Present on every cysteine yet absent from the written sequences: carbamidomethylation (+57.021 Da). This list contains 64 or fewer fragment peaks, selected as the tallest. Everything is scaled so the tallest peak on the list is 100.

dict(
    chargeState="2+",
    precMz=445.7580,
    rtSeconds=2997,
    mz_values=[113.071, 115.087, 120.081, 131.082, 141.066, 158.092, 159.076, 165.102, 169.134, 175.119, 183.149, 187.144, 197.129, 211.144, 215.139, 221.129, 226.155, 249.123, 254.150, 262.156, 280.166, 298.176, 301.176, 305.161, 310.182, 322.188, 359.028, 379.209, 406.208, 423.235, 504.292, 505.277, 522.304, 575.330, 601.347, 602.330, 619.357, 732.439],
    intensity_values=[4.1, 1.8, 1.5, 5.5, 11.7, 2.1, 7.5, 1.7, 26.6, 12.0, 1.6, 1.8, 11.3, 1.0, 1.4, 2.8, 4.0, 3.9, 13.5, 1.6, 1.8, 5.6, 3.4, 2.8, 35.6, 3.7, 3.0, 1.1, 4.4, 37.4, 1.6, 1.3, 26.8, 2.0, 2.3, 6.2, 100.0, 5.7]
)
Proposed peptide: GTLPVTFR (prob. 99%)
Modified residues: none; Elemental formula: C41H67N11O11; Precursor error: -0.8 ppm; Cleavages seen: 6 of 7; Source protein: Excitatory amino acid transporter 2 (SLC1A2, P43004); Measured neutral mass: 889.501 Da; Order not shown by the fragments: G1-T2
Fragment ions:
mz,ion
175.119,y1
322.188,y2
423.235,y3
522.304,y4
619.357,y5
310.182,y5++
732.439,y6
159.076,b2
158.092,y1-NH3
305.161,y2-NH3
406.208,y3-NH3
504.292,y4-H2O
505.277,y4-NH3
601.347,y5-H2O
602.330,y5-NH3
301.176,y5-H2O++
141.066,b2-H2O
254.150,b3-H2O
131.082,a2
169.134,PV-CO internal
183.149,LP-CO internal
187.144,TL-CO internal
197.129,PV internal
211.144,LP internal
215.139,TL internal
221.129,TF-CO internal
249.123,TF internal
280.166,PVT-H2O internal
298.176,PVT internal
120.081,Imm-F

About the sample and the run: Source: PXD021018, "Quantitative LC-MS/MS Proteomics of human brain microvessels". The sample material stems from Homo sapiens. The sample: material: brain microvessels; extract: tryptic peptides (FASP). The digestion used trypsin. MS2 spectra: HCD, acquired on Q Exactive HF.